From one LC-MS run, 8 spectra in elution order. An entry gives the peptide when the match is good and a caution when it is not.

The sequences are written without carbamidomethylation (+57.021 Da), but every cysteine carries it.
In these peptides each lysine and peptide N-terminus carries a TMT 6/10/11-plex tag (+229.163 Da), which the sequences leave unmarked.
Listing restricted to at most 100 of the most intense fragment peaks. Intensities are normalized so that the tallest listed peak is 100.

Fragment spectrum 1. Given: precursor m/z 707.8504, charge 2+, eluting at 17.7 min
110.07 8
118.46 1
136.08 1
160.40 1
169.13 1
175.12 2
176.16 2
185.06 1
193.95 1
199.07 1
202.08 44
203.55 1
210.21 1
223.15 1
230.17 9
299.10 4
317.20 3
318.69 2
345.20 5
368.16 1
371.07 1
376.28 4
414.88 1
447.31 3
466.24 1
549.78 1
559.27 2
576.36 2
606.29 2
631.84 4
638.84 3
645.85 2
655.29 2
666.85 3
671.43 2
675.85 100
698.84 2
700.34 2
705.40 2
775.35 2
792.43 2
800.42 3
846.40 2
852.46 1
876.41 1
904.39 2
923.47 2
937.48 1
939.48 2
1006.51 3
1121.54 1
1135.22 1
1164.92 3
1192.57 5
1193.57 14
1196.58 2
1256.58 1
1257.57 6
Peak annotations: y(1) 376.28, y(2) 447.31, y(3) 576.36, y(4) 705.40, y(5) 792.43, y(6) 923.47, b(1) 345.20, y(7)-CH4SO 1006.51, b(3)-CH4SO 559.27, b(5)-CH4SO 775.35, b(6)-CH4SO 904.39, a(1) 317.20, p-CH4SO 2+ 675.85, p-H2O 2+ 698.84, cleaved tag 230.17
Sequences that fit:
* DM[+15.9949]MSEEAK - medium, 80%
* DMM[+15.9949]SEEAK - very low, 10%
The peaks do not settle the modification site.
Neutral mass: 1413.686 Da

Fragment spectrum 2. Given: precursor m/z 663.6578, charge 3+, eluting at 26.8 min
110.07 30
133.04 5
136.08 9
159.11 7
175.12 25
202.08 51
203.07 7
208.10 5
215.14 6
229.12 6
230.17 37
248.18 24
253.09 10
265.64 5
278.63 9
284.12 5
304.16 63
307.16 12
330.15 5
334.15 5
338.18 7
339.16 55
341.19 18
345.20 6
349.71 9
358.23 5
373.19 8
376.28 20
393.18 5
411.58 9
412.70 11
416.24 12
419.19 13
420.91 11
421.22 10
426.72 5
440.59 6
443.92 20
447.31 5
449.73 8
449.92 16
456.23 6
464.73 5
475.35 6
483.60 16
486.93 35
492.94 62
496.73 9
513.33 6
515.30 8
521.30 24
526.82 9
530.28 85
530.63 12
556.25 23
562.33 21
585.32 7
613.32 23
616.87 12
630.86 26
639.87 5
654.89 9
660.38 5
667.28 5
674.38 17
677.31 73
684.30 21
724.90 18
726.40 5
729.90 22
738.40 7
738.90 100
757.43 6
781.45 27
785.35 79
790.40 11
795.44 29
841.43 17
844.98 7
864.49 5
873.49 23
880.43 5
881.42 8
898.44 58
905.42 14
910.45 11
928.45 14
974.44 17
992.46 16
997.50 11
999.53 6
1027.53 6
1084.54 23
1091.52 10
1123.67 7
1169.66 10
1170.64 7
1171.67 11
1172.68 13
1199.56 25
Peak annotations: y(1) 175.12, y(2) 304.16, y(3) 419.19, y(4) 556.25, y(4) 2+ 278.63, y(5) 684.30, y(6) 785.35, y(6) 2+ 393.18, y(7) 898.44, y(7) 2+ 449.73, y(8) 997.50, y(9) 1084.54, y(10) 1199.56, b(1) 345.20, b(2) 416.24, b(3) 530.28, b(4) 677.31, b(5) 790.40, b(6) 905.42, b(7) 992.46, b(8) 1091.52, y(5)-NH3 667.28, y(5)-NH3 2+ 334.15, y(7)-H2O 880.43, b(4)-CH4SO 613.32, b(5)-CH4SO 726.40, b(6)-CH4SO 841.43, b(7)-CH4SO 928.45, b(7)-H2O 974.44, b(8)-CH4SO 1027.53, imm H 110.07, cleaved tag 230.17
Sequences that fit:
* DANM[+15.9949]IDSVITQHDER - high, 99%
Precursor mass error: +2.2 ppm; Matched intensity: 43%; Protein: Polyribonucleotide nucleotidyltransferase (pnp, A0A411DQJ8); Neutral mass: 1987.952 Da

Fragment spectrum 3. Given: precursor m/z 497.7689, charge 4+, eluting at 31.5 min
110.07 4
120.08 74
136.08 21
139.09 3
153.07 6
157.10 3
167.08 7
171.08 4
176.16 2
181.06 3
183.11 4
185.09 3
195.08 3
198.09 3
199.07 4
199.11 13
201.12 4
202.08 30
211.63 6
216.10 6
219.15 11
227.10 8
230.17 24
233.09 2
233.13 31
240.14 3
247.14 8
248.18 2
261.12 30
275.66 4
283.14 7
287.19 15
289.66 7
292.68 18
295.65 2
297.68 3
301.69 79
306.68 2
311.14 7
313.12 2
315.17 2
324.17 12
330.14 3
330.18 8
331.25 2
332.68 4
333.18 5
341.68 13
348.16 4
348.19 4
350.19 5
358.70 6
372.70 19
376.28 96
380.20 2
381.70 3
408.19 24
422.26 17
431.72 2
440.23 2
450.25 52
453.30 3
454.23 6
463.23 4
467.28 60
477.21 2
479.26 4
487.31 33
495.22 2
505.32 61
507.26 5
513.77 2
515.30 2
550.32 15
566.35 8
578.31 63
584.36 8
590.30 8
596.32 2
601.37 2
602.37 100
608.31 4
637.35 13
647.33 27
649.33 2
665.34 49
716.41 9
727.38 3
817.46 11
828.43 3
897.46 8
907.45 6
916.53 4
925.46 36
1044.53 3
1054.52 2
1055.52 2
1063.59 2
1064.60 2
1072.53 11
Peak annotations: y(1) 376.28, y(2) 505.32, y(3) 602.37, y(3) 2+ 301.69, y(4) 716.41, y(5) 817.46, y(6) 916.53, y(7) 1063.59, b(1) 287.19, b(2) 450.25, b(3) 578.31, b(4) 665.34, b(6) 925.46, b(7) 1072.53, y(2)-H2O 487.31, y(3)-H2O 584.36, y(3)-H2O 2+ 292.68, b(4)-H2O 647.33, b(6)-H2O 907.45, b(7)-H2O 1054.52, a(2) 422.26, a(3) 550.32, a(4) 637.35, a(6) 897.46, a(7) 1044.53, int SP-CO 157.10, int SP-H2O 167.08, int VT-H2O 183.11, int SP 185.09, int QS-H2O 198.09, int PE-CO 199.11, int VT 201.12, int QS 216.10, int FV-CO 219.15, int PE 227.10, int PY-CO 233.13, int FV 247.14, int PY 261.12, int YF-CO 283.14, int YF 311.14, int VTN 315.17, int SPY-H2O 330.14, int FVT-H2O 330.18, int SPY 348.16, int FVT 348.19, int PYF 408.19, int SPYF 495.22, int PYFV 507.26, int PYFVT 608.31, imm F 120.08, imm Y 136.08, cleaved tag 230.17, b(7)-H2O 13C 1055.52, y(7) 13C 1064.60
Sequences that fit:
* GYQSPYFVTNPEK - high, 99%
Precursor mass error: +0.4 ppm; Matched intensity: 80%; Neutral mass: 1987.046 Da

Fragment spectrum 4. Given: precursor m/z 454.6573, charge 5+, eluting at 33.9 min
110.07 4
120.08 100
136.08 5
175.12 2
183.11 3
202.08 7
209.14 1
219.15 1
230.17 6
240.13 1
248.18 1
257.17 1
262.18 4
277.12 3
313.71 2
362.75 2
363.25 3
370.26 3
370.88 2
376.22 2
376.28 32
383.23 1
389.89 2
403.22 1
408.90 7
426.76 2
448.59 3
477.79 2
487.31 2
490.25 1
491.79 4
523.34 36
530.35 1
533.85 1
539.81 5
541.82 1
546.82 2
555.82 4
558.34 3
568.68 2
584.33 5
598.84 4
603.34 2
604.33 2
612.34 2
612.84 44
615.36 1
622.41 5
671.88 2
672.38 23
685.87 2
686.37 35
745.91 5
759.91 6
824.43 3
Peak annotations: y(1) 376.28, y(2) 523.34, y(2) 2+ 262.18, y(3) 622.41, b(2) 2+ 362.75, b(4) 2+ 491.79, b(5) 2+ 555.82, b(5) 3+ 370.88, b(6) 2+ 584.33, b(6) 3+ 389.89, b(7) 2+ 612.84, b(7) 3+ 408.90, b(8) 2+ 686.37, b(9) 2+ 759.91, b(10) 2+ 824.43, b(5)-H2O 2+ 546.82, b(7)-NH3 2+ 604.33, int FE 277.12, imm H 110.07, imm F 120.08, cleaved tag 230.17
Sequences that fit:
* KHEEQGGFFEVFK - high, 99%
Precursor mass error: -0.4 ppm; Matched intensity: 75%; Protein: MFS transporter (EU348_02645, A0A411DIC3); Neutral mass: 2268.250 Da

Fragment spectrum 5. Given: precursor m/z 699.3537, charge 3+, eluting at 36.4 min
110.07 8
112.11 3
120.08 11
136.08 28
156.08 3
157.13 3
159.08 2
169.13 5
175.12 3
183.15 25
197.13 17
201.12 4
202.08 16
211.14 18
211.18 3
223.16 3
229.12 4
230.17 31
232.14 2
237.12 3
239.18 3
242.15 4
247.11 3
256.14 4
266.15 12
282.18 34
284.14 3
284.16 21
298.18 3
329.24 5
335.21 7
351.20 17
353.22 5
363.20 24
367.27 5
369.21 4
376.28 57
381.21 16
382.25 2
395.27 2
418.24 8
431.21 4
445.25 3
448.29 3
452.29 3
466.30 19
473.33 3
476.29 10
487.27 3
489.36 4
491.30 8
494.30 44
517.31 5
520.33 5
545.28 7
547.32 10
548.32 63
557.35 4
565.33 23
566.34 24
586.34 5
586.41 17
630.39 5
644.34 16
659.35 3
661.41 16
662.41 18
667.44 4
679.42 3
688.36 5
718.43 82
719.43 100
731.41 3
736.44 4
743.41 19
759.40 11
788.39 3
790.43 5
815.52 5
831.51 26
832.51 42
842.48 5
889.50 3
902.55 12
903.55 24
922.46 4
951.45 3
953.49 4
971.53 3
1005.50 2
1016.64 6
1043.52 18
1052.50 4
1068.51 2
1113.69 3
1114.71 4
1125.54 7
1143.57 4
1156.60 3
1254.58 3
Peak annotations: y(1) 175.12, y(2) 232.14, y(4) 418.24, y(5) 517.31, y(6) 630.39, y(7) 790.43, y(8) 953.49, y(9) 1068.51, y(10) 1125.54, y(11) 1254.58, b(3) 545.28, b(4) 644.34, b(5) 743.41, b(6) 842.48, b(7) 971.53, b(9) 1143.57, imm Y 136.08, cleaved tag 230.17
Sequences that fit:
* GEEVVVEGDYCLVSVGR - fairly high, 90%
Precursor mass error: -3.1 ppm; Matched intensity: 13%; Neutral mass: 2095.039 Da

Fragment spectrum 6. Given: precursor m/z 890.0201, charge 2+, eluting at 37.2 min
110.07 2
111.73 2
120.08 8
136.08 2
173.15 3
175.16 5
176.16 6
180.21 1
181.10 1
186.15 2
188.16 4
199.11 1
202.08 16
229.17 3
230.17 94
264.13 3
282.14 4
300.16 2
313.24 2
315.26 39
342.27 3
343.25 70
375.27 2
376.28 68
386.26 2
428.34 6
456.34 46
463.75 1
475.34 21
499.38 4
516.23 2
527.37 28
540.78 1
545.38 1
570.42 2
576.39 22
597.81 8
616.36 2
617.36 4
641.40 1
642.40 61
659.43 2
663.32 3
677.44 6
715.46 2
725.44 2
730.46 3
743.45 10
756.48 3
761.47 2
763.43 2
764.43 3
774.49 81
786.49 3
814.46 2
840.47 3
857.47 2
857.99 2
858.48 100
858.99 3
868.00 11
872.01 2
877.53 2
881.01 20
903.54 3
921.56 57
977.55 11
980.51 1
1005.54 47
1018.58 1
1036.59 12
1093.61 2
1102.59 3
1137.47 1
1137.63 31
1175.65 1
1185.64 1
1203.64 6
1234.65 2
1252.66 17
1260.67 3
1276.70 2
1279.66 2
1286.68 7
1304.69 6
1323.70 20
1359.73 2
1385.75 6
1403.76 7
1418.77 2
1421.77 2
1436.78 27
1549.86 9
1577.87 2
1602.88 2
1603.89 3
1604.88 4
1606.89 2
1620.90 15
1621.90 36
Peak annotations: y(1) 376.28, y(2) 475.34, y(3) 576.39, y(4) 677.44, y(5) 774.49, y(6) 921.56, y(7) 1036.59, y(8) 1137.63, y(9) 1252.66, y(10) 1323.70, y(11) 1436.78, b(1) 343.25, b(2) 456.34, b(3) 527.37, b(4) 642.40, b(5) 743.45, b(6) 858.48, b(7) 1005.54, b(8) 1102.59, b(9) 1203.64, b(10) 1304.69, b(11) 1403.76, y(4)-H2O 659.43, y(5)-H2O 756.48, y(6)-H2O 903.54, y(7)-H2O 1018.58, y(9)-H2O 1234.65, y(11)-H2O 1418.77, b(5)-H2O 725.44, b(6)-H2O 840.47, b(9)-H2O 1185.64, b(10)-H2O 1286.68, b(11)-H2O 1385.75, a(1) 315.26, a(2) 428.34, a(3) 499.38, a(5) 715.46, a(7) 977.55, a(9) 1175.65, a(10) 1276.70, p-H2O 2+ 881.01, int PT-H2O 181.10, int PT 199.11, int LAD 300.16, imm F 120.08, cleaved tag 230.17
Sequences that fit:
* ILADTDFPTTVK - high, 99%
Precursor mass error: +1.4 ppm; Matched intensity: 82%; Neutral mass: 1778.026 Da

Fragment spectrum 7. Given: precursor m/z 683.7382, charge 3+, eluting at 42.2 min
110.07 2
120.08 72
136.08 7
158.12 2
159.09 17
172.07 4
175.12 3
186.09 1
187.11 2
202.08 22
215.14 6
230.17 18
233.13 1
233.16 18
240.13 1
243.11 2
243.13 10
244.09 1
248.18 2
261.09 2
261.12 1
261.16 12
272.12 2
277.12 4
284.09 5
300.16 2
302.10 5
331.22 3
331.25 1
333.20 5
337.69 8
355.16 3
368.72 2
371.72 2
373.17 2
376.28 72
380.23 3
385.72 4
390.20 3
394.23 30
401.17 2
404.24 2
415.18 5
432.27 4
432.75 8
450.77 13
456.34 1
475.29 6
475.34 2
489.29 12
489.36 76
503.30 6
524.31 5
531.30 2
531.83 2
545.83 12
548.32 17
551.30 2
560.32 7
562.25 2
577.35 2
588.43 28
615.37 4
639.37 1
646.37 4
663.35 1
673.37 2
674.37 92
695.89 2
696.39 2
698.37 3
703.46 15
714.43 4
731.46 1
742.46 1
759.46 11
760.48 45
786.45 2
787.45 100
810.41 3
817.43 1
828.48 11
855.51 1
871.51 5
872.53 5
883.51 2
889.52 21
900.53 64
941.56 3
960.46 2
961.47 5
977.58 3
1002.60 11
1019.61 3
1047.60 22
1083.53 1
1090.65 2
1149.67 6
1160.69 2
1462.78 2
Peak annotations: y(1) 376.28, y(2) 489.36, y(3) 588.43, y(4) 703.46, y(5) 760.48, y(6) 889.52, y(7) 1002.60, y(8) 1149.67, b(1) 331.22, b(2) 432.27, b(3) 503.30, b(4) 560.32, b(5) 674.37, b(6) 787.45, b(7) 900.53, b(8) 1047.60, b(9) 1160.69, y(5)-H2O 742.46, y(6)-H2O 871.51, b(7)-NH3 883.51, a(5) 646.37, a(6) 759.46, a(7) 872.53, a(8) 1019.61, int GN 172.07, int LE-CO 215.14, int LF-CO 233.16, int AGN 243.11, int LE 243.13, int LF 261.16, int GDV 272.12, int EGD-H2O 284.09, int LEG 300.16, int EGD 302.10, int FLE 390.20, int EGDV 401.17, int LEGD 415.18, imm F 120.08, cleaved tag 230.17
Sequences that fit:
* TTAGNLLFLEGDVIK - high, 99%
Precursor mass error: +0.2 ppm; Matched intensity: 74%; Protein: Aminodeoxychorismate lyase (EU348_05480, A0A411DJZ4); Neutral mass: 2048.193 Da

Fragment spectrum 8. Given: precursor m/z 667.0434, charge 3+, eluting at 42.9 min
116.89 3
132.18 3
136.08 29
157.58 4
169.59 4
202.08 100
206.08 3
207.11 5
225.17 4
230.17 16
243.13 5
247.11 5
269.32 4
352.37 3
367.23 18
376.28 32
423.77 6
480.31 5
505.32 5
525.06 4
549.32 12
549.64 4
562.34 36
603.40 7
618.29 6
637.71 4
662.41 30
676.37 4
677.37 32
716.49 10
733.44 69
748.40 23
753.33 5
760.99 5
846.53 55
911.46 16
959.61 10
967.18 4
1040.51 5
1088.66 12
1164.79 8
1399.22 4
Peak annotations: y(1) 376.28, y(2) 505.32, y(3) 562.34, y(4) 677.37, y(5) 748.40, y(6) 911.46, y(7) 1040.51, b(3) 549.32, b(4) 662.41, b(5) 733.44, b(6) 846.53, b(7) 959.61, b(8) 1088.66, int LE 243.13, imm Y 136.08, cleaved tag 230.17
Sequences that fit:
* TAFIALLEYADGEK - high, 99%
Precursor mass error: +0.2 ppm; Matched intensity: 62%; Neutral mass: 1998.108 Da

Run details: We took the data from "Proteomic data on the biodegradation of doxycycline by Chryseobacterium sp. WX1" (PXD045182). organism=Chryseobacterium sp. P567. Sample details: strain: WX1; material: cells; time: 24 h; medium: doxycycline degradation medium. Cleaved with trypsin. Acquired on Orbitrap Exploris 480 with HCD.